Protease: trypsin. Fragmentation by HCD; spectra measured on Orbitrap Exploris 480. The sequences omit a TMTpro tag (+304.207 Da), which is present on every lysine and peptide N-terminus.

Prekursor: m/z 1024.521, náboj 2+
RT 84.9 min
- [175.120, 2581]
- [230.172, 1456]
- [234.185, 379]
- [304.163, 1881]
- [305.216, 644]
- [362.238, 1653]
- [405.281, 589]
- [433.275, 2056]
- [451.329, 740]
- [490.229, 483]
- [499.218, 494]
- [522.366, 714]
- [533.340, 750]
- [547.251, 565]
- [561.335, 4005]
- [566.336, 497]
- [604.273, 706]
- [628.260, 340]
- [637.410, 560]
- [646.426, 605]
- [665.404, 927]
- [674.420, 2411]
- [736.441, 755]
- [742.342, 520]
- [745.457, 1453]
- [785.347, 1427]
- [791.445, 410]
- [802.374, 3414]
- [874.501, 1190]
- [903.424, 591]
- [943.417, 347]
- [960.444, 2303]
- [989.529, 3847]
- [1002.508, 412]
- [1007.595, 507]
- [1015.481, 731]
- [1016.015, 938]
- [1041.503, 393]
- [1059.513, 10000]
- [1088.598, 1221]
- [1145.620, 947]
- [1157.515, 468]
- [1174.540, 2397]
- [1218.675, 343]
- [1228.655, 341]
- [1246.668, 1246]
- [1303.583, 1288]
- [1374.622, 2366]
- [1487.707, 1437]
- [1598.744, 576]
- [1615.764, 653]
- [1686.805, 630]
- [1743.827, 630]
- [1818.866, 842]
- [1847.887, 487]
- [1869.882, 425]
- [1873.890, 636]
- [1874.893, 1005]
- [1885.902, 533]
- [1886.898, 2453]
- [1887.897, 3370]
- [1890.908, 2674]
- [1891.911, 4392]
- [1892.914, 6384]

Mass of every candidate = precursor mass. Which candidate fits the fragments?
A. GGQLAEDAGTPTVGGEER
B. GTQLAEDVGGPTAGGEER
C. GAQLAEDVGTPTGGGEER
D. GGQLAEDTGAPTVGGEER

C - GAQLAEDVGTPTGGGEER. Series b and y, matched ions: 7 for A, 7 for B, 25 for C and 7 for D.

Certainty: 99%
Peak identities: 1059.513 [y11]; 561.335 [b3]; 989.529 [b7]; 802.374 [y8]; 175.120 [y1]; 674.420 [b4]; 1174.540 [y12]; 1374.622 [y14]; 960.444 [y10]; 433.275 [b2]; 304.163 [y2]; 362.238 [b1]; 745.457 [b5]; 1487.707 [y15]; 785.347 [y8-NH3]; 1303.583 [y13]; 1246.668 [b10]; 1088.598 [b8]; 874.501 [b6]; 1145.620 [b9]; 1016.015 [prec-NH3²⁺]; 533.340 [a3]; 604.273 [y6]; 1615.764 [y16]; 305.216 [intact tag]; 1686.805 [y17]; 646.426 [a4]; 903.424 [y9]; 405.281 [a2]; 1598.744 [y16-NH3]; 547.251 [y5]; 499.218 [internal-PTGGGE]; 490.229 [y4]; 1157.515 [y12-NH3]; 1041.503 [y11-H2O]; 943.417 [y10-NH3]; 1218.675 [a10]; 1228.655 [b10-H2O]